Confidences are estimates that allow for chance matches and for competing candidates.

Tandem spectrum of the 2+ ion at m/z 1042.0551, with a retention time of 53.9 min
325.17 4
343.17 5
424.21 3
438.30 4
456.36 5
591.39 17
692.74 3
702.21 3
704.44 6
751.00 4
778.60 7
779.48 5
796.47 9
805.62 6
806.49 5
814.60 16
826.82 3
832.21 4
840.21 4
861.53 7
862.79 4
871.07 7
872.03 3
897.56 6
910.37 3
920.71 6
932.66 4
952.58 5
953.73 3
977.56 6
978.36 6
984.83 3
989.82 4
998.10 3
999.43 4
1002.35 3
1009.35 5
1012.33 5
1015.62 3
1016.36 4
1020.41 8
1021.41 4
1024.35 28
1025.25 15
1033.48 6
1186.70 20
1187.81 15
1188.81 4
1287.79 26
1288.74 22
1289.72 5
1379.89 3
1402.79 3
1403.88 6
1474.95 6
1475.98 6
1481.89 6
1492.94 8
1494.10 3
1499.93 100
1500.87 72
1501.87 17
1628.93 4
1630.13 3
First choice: ENVLKPDTPHFTLPFTAR (firm, 99%)
Formula: C96H147N25O27 | Theoretical neutral mass: 2082.0898 Da | Precursor error: +2.8 ppm | Bonds covered: 11 of 17
What each peak is: {"y5": 591.39, "y6": 704.44, "y7": 805.62, "y8": 952.58, "y10": 1186.70, "y11": 1287.79, "y12": 1402.79, "y13": 1499.93, "y14^2": 814.60, "y15^2": 871.07, "y16^2": 920.71, "b3": 343.17, "b4": 456.36, "b7": 796.47, "b8": 897.56, "b12": 1379.89, "b13": 1492.94, "y13-H2O": 1481.89, "b3-H2O": 325.17, "b4-H2O": 438.30, "b7-H2O": 778.60, "b13-H2O": 1474.95, "y8+i": 953.73, "y10+i": 1187.81, "y11+i": 1288.74, "b13+i": 1494.10, "y13+i": 1500.87}

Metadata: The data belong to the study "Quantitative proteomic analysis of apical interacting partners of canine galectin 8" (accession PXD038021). The sample was taken from Canis lupus familiaris. The proteins had been digested by trypsin. Fragment spectra were generated by CID and measured on LTQ Orbitrap Elite. The fragment scans are low resolution (about ±0.5 m/z).